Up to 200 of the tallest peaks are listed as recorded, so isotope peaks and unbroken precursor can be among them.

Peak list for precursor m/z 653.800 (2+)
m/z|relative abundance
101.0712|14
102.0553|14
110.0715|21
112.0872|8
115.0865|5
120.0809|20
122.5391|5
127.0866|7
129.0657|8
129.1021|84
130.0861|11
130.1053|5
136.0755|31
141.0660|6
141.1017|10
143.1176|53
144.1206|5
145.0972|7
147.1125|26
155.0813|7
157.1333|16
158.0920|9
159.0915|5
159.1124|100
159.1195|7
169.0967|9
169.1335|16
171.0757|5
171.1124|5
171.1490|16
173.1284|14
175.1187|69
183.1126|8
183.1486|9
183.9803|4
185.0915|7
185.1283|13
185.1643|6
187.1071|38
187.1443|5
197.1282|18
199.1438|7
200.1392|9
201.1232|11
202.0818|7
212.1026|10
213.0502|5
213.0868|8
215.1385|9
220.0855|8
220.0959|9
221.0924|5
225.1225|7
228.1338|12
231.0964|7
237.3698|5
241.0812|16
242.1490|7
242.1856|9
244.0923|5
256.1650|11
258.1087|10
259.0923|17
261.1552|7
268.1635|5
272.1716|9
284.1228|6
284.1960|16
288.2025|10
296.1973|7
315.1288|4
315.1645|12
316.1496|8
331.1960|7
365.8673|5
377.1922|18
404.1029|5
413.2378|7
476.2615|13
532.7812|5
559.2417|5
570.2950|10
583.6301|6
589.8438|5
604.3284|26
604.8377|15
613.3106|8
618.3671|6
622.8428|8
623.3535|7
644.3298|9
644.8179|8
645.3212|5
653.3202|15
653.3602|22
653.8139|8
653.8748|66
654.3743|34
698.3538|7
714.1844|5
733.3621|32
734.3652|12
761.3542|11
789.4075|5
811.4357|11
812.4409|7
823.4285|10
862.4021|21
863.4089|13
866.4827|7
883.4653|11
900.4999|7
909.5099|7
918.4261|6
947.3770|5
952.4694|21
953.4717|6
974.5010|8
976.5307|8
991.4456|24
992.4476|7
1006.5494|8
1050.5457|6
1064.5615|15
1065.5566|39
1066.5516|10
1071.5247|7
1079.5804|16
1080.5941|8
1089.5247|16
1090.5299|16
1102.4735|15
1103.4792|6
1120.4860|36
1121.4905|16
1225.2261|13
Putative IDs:
- SVEEEEQVW[Oxidation]R (90%)
Monoisotopic mass: 1305.5837 Da; Matched intensity: 27%; Bond coverage: 7 of 9; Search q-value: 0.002; Protein match: Ribosome-binding protein 1 (RRBP1, Q9P2E9); Organism: Homo sapiens; Measured neutral mass: 1305.585 Da
Peaks accounted for:
101.0712,Imm-Q
102.0553,Imm-E
112.0872,Imm-R-NH3
158.0920,y1-NH3
159.0915,Imm-W
159.1124,a2
169.0967,b2-H2O
175.1187,y1
187.1071,b2
316.1496,b3
377.1922,y2
476.2615,y3
733.3621,y5
734.3652,y5 13C
862.4021,y6
863.4089,y6 13C
991.4456,y7
992.4476,y7 13C
1102.4735,y8-H2O
1103.4792,y8-H2O 13C
1120.4860,y8
1121.4905,y8 13C

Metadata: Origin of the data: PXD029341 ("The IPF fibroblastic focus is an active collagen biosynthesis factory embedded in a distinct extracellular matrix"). The sample comes from Homo sapiens. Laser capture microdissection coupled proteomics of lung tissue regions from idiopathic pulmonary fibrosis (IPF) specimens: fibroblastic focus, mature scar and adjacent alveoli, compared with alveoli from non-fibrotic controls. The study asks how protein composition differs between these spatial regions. Sample details: material: lung tissue, laser capture microdissected; clinical group: non-fibrotic control. The digesting enzyme was trypsin. Run on Q Exactive HF, fragmented with HCD.